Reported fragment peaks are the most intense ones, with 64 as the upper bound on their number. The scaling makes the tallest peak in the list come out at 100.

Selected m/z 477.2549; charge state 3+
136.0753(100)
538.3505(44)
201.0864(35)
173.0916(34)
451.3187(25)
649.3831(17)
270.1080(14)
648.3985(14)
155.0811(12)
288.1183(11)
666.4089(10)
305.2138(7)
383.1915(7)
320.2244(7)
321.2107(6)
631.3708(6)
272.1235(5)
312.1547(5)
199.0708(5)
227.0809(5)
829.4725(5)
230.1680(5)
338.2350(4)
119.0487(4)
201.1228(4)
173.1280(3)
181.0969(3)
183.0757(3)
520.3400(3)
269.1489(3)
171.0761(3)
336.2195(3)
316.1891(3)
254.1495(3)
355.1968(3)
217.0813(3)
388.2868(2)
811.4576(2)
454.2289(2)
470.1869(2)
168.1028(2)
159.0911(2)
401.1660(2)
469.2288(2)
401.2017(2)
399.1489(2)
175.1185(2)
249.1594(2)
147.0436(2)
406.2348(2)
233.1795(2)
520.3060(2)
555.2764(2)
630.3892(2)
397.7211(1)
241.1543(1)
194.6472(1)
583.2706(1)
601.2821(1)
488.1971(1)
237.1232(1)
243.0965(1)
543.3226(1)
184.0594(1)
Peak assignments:
ion	m/z
y1+	451.3187
y2+	538.3505
y3+	666.4089
y4+	829.4725
b2+	201.0864
b3+	272.1235
b4+	401.1660
b5+	488.1971
b6+	601.2821
y2-H2O+	520.3400
y3-H2O+	648.3985
y3-NH3+	649.3831
y4-H2O+	811.4576
y4-H2O++	406.2348
b2-H2O+	183.0757
b5-H2O+	470.1869
b6-H2O+	583.2706
a2+	173.0916
int SL-CO	173.1280
int ES-H2O	199.0708
int SL	201.1228
int ES	217.0813
int AES-H2O	270.1080
int AES	288.1183
int AESL	401.2017
Y immonium	136.0753
whole tag	305.2138
Proposed peptide: AEAESLYQSK(tmtpro) (firm)
Theoretical neutral mass: 1428.7421 Da
Error: +0.5 ppm
Bond coverage: 8 of 9
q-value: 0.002
Observed mass: 1428.743 Da
Stretches of unproven order: A1-E2

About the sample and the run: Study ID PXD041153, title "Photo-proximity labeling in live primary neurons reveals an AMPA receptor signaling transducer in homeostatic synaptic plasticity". The sample was obtained from Rattus norvegicus. Cleaved with trypsin. For these measurements the instrument was Orbitrap Exploris 480. These are deconvoluted peaks, so an ion of higher charge, the precursor included, can appear at its 1+ m/z.